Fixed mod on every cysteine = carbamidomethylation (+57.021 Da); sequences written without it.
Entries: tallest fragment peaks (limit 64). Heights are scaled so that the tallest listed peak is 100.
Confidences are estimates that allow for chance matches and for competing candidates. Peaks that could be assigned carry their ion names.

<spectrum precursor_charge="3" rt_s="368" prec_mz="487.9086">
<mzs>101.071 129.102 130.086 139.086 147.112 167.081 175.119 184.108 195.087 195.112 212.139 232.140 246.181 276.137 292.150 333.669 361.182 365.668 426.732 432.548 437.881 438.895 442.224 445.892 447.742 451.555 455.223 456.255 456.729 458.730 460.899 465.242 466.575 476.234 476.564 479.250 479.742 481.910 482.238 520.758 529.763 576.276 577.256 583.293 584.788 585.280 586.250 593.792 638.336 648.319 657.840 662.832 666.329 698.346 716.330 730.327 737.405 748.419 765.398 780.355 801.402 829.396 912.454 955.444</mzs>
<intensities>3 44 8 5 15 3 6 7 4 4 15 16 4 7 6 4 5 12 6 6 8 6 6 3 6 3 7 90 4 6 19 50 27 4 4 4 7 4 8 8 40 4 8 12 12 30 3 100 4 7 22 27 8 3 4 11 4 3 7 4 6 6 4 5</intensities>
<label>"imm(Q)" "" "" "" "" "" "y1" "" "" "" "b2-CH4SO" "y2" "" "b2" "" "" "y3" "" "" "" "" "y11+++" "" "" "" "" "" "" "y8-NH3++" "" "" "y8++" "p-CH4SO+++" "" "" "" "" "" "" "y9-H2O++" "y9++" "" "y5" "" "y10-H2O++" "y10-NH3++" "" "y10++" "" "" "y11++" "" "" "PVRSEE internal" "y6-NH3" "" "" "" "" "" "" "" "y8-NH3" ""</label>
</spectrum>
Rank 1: M(+15.99)KQEPVRSEEGR - 99%
Modified residues: oxidation on M1
Chemical formula: C58H100N20O22S
Share of listed intensity explained: 47%
Bond coverage: 8 of 11
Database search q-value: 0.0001
From protein: Rho-related GTP-binding protein RhoC (RHOC, P08134)
Location: 134-145
Precursor neutral mass: 1460.704 Da

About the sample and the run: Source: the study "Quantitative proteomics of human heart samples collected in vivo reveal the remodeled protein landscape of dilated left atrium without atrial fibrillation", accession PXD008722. The biological material was derived from Homo sapiens. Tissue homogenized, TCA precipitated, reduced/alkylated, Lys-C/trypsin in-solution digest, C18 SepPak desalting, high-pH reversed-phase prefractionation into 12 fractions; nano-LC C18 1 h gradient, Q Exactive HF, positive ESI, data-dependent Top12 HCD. Recorded for this sample: material: right atrium biopsy; clinical group: mitral valve regurgitation; fraction: 3. Enzymatic digestion was performed using trypsin. Fragmentation was carried out by HCD.